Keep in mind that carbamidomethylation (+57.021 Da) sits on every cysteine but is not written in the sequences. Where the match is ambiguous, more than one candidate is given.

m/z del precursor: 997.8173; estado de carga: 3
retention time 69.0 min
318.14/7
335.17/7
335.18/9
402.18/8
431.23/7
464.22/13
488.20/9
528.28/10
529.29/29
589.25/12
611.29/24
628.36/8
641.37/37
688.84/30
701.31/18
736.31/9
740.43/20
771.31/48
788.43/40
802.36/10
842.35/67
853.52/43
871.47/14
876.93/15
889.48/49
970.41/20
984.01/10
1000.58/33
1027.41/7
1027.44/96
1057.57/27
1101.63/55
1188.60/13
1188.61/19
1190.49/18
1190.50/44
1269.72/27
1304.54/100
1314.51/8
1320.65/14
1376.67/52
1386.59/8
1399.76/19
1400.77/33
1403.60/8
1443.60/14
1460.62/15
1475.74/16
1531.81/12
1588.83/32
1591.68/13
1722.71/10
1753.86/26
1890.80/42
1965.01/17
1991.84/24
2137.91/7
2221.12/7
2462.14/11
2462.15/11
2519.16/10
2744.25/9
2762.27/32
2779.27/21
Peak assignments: 335.18 y3; 402.18 int(MGVN); 431.23 int(YGPL); 464.22 y4; 528.28 int(PYGPL); 611.29 y5; 641.37 int(PYGPLL); 740.43 b7; 771.31 y6; 842.35 y7; 853.52 b8; 970.41 y8; 1000.58 b9; 1027.44 y9; 1101.63 b10; 1190.50 y10; 1269.72 b12; 1304.54 y11; 1386.59 y12-NH3; 1400.77 b13; 1403.60 y12; 1443.60 y13-NH3; 1460.62 y13; 1531.81 b14; 1588.83 b15; 1591.68 y14; 1722.71 y15; 1890.80 y17; 1965.01 b18; 1991.84 y18; 2221.12 b21; 2462.14 y22; 2519.16 y23; 2762.27 y25-NH3; 2779.27 y25
Peptide call: LVPYGPLLFTPAMMGVNYGQACFEGMK [firm]
Monoisotopic mass: 2990.4203 Da
Mass error: +3.3 ppm
Intensity explained: 65%
Bond coverage: 20 of 26
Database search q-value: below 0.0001
Stretches of unproven order: L1-V2, P3-Y4, P6-L7, P11-A12, G25-K27

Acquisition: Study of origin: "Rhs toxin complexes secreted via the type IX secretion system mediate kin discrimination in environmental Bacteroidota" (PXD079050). Organism of origin: Chryseobacterium nematophagum. Protease used: trypsin. Data acquired on timsTOF HT.